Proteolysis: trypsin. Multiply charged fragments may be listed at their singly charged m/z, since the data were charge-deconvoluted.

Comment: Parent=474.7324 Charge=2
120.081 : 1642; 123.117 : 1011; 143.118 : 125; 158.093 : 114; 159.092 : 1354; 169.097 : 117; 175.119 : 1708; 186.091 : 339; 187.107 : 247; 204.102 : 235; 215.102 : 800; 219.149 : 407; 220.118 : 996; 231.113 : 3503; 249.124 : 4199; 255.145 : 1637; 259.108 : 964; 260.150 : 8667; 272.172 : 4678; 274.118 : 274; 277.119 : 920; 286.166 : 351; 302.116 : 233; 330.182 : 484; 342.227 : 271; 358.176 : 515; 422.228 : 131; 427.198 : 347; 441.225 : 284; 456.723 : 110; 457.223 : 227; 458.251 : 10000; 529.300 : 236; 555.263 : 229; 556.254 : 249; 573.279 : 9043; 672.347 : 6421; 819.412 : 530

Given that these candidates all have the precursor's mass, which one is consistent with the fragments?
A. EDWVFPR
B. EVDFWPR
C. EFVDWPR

The answer is EFVDWPR, option C. In terms of matched b and y ions, the counts are 3 for A, 4 for B and 7 for C.

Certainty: 0.99
What each peak is:
ion	m/z
y1	175.119
y2	272.172
y3	458.251
y4	573.279
y5	672.347
y6	819.412
b2	277.119
y1-NH3	158.093
y2-NH3	255.145
y3-NH3	441.225
y4-H2O	555.263
y4-NH3	556.254
b2-H2O	259.108
b3-H2O	358.176
a2	249.124
int VD-CO	187.107
int VD	215.102
int DW-CO	274.118
int DW	302.116
immonium F	120.081
immonium W	159.092